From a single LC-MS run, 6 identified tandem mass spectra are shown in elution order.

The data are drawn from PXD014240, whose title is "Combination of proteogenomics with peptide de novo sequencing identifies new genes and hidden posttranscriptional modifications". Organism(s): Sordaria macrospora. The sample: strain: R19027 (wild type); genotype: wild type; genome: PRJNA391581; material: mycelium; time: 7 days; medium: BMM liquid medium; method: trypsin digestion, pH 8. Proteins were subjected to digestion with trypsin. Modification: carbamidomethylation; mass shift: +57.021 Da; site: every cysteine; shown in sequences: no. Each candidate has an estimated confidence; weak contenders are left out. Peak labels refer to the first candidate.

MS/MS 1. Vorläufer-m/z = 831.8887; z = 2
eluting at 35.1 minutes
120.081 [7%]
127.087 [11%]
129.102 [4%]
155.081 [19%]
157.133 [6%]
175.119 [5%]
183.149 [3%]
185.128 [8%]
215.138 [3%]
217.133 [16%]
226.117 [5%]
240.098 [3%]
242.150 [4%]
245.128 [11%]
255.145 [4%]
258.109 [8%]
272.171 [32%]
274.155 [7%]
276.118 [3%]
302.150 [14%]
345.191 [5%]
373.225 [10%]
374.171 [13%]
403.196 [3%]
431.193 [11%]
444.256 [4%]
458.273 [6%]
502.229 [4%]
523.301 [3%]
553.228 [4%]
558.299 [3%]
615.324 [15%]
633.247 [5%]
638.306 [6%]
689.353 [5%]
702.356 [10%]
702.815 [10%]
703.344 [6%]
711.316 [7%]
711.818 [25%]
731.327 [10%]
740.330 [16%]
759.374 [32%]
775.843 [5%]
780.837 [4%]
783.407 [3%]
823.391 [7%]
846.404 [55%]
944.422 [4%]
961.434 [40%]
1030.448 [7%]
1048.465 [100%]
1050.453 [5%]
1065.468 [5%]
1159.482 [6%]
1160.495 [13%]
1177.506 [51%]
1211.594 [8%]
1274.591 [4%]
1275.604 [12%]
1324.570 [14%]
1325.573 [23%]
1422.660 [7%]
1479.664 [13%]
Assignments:
F immonium	120.081
internal-GP-CO	127.087
internal-GP	155.081
a2	157.133
y1	175.119
b2	185.128
internal-PF-CO	217.133
internal-AGP	226.117
b3	242.150
internal-PF	245.128
y2-NH3	255.145
y2	272.171
internal-GPF	302.150
y3	373.225
internal-PFE	374.171
internal-GPFE	431.193
y4	444.256
y5	558.299
y14^2+	711.316
y8	759.374
y9	846.404
b10	961.434
b11-H2O	1030.448
b11	1048.465
y12-NH3	1160.495
y12	1177.506
y13	1324.570
Proposed peptide: LAGPFESDSGSGNATPR (confident, 99%)

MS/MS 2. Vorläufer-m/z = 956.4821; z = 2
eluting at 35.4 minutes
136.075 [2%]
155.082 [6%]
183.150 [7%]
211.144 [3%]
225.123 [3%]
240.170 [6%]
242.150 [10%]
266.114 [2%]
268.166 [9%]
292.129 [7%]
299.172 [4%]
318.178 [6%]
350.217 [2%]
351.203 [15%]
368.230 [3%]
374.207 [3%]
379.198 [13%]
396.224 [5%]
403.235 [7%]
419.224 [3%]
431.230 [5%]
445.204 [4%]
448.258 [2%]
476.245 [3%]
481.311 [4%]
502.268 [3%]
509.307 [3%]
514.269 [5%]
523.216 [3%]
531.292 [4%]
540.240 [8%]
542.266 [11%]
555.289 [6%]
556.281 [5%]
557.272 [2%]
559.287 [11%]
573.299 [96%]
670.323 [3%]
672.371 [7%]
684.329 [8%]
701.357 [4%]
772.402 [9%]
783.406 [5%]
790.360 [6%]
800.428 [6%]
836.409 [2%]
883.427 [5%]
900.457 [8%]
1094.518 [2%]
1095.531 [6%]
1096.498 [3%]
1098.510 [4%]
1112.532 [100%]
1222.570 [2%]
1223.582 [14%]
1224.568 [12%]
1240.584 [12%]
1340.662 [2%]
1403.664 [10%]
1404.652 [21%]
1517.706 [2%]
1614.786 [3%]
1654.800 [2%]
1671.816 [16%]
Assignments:
Y immonium	136.075
internal-GP	155.082
internal-PI-CO	183.150
internal-PI	211.144
b2-NH3	225.123
b2	242.150
internal-GPI	268.166
internal-YQ	292.129
b3	299.172
y3	318.178
a4	368.230
internal-PIY	374.207
b4-NH3	379.198
b4	396.224
y4	419.224
internal-GPIY	431.230
y5	476.245
a5	481.311
internal-PIYQ	502.268
b5	509.307
internal-PDQAQ	540.240
y6-H2O	555.289
y6	573.299
b6	672.371
y7-NH3	684.329
y7	701.357
y8	772.402
b7-NH3	783.406
b7	800.428
y9-NH3	883.427
y9	900.457
y11-H2O	1094.518
y11	1112.532
y12-H2O	1222.570
y12	1240.584
y13	1403.664
Proposed peptide: IQGPIYQPDQAQPGTGNK (confident, 99%)

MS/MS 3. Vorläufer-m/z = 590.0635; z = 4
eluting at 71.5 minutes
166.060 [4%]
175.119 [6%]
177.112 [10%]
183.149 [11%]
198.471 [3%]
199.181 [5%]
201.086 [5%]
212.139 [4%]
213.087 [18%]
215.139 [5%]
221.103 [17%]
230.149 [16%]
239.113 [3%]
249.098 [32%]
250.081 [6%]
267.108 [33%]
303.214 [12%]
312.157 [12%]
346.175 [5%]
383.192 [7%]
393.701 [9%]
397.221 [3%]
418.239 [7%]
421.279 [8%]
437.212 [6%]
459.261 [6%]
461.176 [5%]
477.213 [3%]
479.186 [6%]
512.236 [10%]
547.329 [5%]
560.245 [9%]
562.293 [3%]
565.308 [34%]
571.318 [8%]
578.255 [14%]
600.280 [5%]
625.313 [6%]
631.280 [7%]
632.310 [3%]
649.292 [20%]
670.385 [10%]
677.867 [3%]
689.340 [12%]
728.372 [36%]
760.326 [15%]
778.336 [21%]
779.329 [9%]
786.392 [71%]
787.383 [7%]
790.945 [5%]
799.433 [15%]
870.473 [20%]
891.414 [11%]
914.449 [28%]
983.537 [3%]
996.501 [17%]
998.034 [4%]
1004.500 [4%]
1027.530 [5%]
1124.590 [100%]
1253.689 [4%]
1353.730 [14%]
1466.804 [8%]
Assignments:
internal-AE	201.086
internal-TK-H2O	212.139
internal-PD	213.087
internal-LT	215.139
internal-TK	230.149
a2	239.113
b2-H2O	249.098
b2	267.108
y2	303.214
internal-PDV	312.157
internal-PDVA	383.192
internal-PIW	397.221
y3	418.239
b8-H2O^2+	437.212
b4-H2O	461.176
b4	479.186
internal-PDVAE	512.236
b5-H2O	560.245
y4	565.308
b5	578.255
internal-PDVAEL	625.313
b6-H2O	631.280
b6	649.292
y5	728.372
b7-H2O	760.326
b7	778.336
b8	891.414
y6	914.449
b9	1004.500
y7	1027.530
y8	1124.590
y10	1353.730
y11	1466.804
Proposed peptide: EHPDVAELLTKPIWYFDRK (confident, 99%)

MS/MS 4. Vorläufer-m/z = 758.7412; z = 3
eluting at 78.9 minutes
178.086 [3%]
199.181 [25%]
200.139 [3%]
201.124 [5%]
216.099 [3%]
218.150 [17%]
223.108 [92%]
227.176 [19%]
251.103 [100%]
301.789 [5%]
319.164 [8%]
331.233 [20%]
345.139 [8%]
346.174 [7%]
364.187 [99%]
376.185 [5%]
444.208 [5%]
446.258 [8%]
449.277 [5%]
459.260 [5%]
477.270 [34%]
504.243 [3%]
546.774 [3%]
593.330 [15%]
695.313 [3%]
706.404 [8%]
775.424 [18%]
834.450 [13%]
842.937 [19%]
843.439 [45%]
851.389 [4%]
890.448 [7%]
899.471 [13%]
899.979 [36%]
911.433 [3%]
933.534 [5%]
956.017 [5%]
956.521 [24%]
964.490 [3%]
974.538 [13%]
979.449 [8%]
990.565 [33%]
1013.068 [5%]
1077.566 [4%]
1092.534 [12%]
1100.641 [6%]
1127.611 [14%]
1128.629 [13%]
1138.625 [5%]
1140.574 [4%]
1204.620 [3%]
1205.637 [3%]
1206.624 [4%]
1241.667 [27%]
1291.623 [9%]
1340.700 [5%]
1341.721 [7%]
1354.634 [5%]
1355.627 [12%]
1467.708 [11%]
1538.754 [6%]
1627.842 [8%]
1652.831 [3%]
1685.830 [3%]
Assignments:
internal-IL-CO	199.181
y2-H2O	200.139
y2-NH3	201.124
y2	218.150
a2	223.108
internal-IL	227.176
b2	251.103
y3	331.233
internal-GSEA	345.139
b3-H2O	346.174
b3	364.187
internal-IFD	376.185
y4	446.258
a4	449.277
b4-H2O	459.260
b4	477.270
internal-QIFD	504.243
y5	593.330
y6	706.404
y16^2+	842.937
y17^2+	899.471
y8	933.534
y18^2+	956.017
y9	990.565
y10	1127.611
y11	1241.667
y15	1627.842
Proposed peptide: SYILIGSEAVNHGVQIFDLAK (confident, 99%)

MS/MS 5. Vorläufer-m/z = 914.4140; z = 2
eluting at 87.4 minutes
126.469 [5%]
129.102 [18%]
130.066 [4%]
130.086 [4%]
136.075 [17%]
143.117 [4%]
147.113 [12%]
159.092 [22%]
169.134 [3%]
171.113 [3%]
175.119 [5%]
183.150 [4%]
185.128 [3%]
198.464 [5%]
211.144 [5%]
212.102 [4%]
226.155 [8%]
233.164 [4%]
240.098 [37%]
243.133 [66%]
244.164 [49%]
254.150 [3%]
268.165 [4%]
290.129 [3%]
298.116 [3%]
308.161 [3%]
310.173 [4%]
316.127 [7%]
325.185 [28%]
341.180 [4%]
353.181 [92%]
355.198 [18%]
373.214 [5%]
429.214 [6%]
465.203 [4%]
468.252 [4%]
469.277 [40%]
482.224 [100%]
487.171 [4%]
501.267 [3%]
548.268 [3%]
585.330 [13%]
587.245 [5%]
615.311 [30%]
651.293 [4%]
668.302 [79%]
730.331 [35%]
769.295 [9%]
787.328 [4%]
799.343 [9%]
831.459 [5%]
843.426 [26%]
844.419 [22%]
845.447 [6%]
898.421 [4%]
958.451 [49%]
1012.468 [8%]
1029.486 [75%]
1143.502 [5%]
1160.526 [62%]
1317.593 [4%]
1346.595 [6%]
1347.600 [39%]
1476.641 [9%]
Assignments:
y1-H2O	129.102
y1-NH3	130.086
y1	147.113
W immonium	159.092
a2	212.102
y2-H2O	226.155
b2	240.098
internal-LE	243.133
y2	244.164
internal-EW	316.127
a3	325.185
b3	353.181
y3-H2O	355.198
y3	373.214
internal-LEW	429.214
b4-NH3	465.203
b4	482.224
y4	501.267
y5	615.311
b5	668.302
y6	730.331
b6	799.343
y7	843.426
y8	958.451
y9-NH3	1012.468
y9	1029.486
y10-NH3	1143.502
y10	1160.526
y11	1346.595
Proposed peptide: [Gln->pyro-Glu]-QQLEWMADLDNQEPK (confident, 99%)

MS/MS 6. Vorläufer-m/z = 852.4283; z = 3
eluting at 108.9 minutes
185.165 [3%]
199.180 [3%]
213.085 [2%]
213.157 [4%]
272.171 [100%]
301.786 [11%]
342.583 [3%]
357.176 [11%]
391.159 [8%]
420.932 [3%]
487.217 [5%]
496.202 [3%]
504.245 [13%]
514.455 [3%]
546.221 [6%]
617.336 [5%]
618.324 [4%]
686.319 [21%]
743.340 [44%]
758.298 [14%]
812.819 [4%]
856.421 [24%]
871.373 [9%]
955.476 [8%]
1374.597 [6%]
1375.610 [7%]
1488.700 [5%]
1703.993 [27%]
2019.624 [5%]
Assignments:
internal-IV-CO	185.165
internal-PD	213.085
internal-IV	213.157
y2	272.171
b3	357.176
internal-NEF	391.159
b4-NH3	487.217
internal-PDPAD	496.202
b4	504.245
internal-PADFD	546.221
b5	617.336
y7	686.319
y8	743.340
y9	856.421
Proposed peptide: INEFLPDPADFDLIVIGGGNADPR (probable, 90%)